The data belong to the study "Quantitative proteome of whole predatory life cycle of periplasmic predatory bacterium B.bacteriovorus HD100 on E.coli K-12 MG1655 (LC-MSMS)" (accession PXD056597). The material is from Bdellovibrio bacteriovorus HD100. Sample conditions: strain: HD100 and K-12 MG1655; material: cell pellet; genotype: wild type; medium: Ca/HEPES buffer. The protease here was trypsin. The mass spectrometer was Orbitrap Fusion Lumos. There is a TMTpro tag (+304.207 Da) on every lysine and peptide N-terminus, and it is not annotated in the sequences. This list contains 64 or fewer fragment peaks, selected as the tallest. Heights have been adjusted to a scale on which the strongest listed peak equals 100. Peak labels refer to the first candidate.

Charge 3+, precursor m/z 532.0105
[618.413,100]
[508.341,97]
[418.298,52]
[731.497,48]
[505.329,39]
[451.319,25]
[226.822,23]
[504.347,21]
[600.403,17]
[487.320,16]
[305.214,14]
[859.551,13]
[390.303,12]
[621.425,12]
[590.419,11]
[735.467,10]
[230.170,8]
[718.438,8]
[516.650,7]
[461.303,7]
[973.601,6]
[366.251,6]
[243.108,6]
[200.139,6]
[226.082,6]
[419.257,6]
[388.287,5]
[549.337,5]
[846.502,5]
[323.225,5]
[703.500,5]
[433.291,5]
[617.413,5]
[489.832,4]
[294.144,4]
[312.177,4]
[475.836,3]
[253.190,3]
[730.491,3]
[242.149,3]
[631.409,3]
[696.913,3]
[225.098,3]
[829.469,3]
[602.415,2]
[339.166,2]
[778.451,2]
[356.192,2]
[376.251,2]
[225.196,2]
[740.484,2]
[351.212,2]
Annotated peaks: 451.319 -> y(1), 508.341 -> y(2), 621.425 -> y(3), 735.467 -> y(4), 418.298 -> b(1), 505.329 -> b(2), 618.413 -> b(3), 731.497 -> b(4), 859.551 -> b(5), 973.601 -> b(6), 718.438 -> y(4)-NH3, 846.502 -> y(5)-NH3, 487.320 -> b(2)-H2O, 600.403 -> b(3)-H2O, 390.303 -> a(1), 590.419 -> a(3), 703.500 -> a(4), 242.149 -> int. LQ, 243.108 -> int. QN, 356.192 -> int. LQN, 305.214 -> intact tag
Sequence: LSLLQNLGK (prob. 99%)
Modifications: only the fixed ones | Mass error: -0.9 ppm | Matched intensity: 76% | Bond coverage: 8 of 8 | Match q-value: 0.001 | Protein match: Uracil phosphoribosyltransferase (Bd1532, Q6MMU1) | Taxon: Bdellovibrio bacteriovorus | Precursor neutral mass: 1593.010 Da